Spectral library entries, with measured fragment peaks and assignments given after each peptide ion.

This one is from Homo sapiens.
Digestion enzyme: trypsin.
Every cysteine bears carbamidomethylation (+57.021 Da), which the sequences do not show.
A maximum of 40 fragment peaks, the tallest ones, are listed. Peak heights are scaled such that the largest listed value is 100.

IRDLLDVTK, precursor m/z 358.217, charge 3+
129.102 20 y1-H2O
130.086 14 y1-NH3
147.113 23 y1
187.107 27 internal-DV-CO
193.113 6 b3++
201.123 6 internal-VT
212.139 3
213.122 2
215.102 11 internal-DV
227.144 6
229.118 3 internal-DL
230.149 15 y2-H2O
235.657 20
248.160 56 y2
249.654 3 b4++
253.166 10 b2-NH3
270.192 7 b2
272.134 4 internal-RD
283.194 3
292.200 17
300.129 5
313.234 10
316.150 3 internal-DVT
329.218 2 y3-H2O
347.228 15 y3
368.192 5 b3-NH3
385.219 100 b3
413.213 6
444.244 5 y4-H2O
445.231 3 y4-NH3
453.282 4
462.255 46 y4
462.320 2
470.308 30 a4
498.302 80 b4
575.341 3 y5
583.393 6 a5
611.382 7 b5
613.329 5
726.415 7 b6
Confidence in the match: 0.99

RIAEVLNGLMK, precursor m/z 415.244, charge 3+
129.102 6 y1-H2O
130.086 6 y1-NH3
147.113 14 y1
171.113 6 internal-GL
172.070 3 internal-NG
245.186 4
268.128 4
278.152 21 y2
284.036 3
284.195 4
285.155 31 internal-LNG
313.234 3 a3
341.230 16 b3
353.217 3
359.288 3
391.237 3 y3
442.277 15 a4
448.258 17 y4
470.272 100 b4
541.341 22 a5
545.275 12 y5-NH3
562.299 21 y5
569.340 43 b5
658.348 4
675.385 12 y6
Confidence in the match: 0.99

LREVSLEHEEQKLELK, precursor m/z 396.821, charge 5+
120.081 11
129.102 26 y1-H2O
130.086 12 y1-NH3
147.113 14 y1
173.092 4
173.128 36
175.119 13
183.112 4
201.087 5
201.122 4
215.139 34
233.165 13
235.658 34
243.134 18
249.098 11
253.165 25 b2-NH3
260.196 14 y2
267.108 13
270.192 11 b2
357.223 22
371.183 8
371.235 22 a3
373.207 17
399.235 31 b3
400.233 4
402.246 4
465.920 4 y11+++
473.248 100
502.323 14 y4
528.764 35
531.290 26 b13+++
537.769 81
577.316 18 y9++
615.296 8
618.394 4
632.825 17 y10-H2O++
641.836 9 y10++
678.352 21
728.383 5
1957.671 4
Confidence in the match: 0.99